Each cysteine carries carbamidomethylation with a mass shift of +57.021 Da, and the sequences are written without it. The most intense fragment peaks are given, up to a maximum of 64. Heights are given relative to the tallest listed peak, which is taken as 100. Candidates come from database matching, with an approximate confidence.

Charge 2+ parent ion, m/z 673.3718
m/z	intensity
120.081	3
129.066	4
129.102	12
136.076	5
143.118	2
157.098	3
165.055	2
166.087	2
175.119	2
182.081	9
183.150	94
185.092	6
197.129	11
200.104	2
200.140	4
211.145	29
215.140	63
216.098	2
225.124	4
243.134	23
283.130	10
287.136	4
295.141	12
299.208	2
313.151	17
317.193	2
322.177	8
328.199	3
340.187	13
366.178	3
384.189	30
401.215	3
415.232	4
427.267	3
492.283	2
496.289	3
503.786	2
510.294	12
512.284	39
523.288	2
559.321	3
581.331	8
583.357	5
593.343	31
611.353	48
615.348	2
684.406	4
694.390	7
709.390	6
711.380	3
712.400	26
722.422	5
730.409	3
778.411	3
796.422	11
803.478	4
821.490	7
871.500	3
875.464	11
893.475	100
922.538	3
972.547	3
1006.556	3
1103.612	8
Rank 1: EIPIPSQAKVTY
Chance of being right: 0.99
Modifications: none
Calculated monoisotopic mass: 1344.7289 Da
Error: +0.1 ppm
Cleavages seen: 9 of 11
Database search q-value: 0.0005
Protein match: Large ribosomal subunit protein uL24m (mrpl-24, P91353)
Organism: Caenorhabditis elegans
Neutral mass: 1344.729 Da
Residues whose order the peaks leave open: E1-I2, K9-V10
Assignments: y8 893.475, a2 215.140, internal-PSQAKV 611.353, internal-PSQAK 512.284, internal-PSQA 384.189, b2 243.134, internal-PSQ 313.151, b3 340.187, y4 510.294, internal-PSQ-H2O 295.141, y7 796.422, y8-H2O 875.464, y2 283.130, y1 182.081, y10 1103.612, b3-H2O 322.177, y5 581.331, y6 709.390, Imm-Y 136.076, internal-SQAK 415.232, b2-H2O 225.124, internal-SQA 287.136, y7-H2O 778.411, internal-QAKV 427.267, internal-QAK 328.199, y9 1006.556, y4-H2O 492.283, y9 2+ 503.786, internal-PIPSQ 523.288, internal-AKV 299.208

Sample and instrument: Biological source: Caenorhabditis elegans. Conditions of this sample: strain: syp-4::ha(ie29); gfp::cosa-1(meIs8); genotype: HA-tagged SYP-4, GFP-tagged COSA-1; material: meiotic nuclei from germline; time: young adult (48 hours after L1); medium: peptone-enriched nematode growth medium with E. coli OP50; treatment: bait: anti-HA antibody (SYP-4::HA); extract: anti-HA immunoprecipitation, in-gel digestion. Protease: chymotrypsin.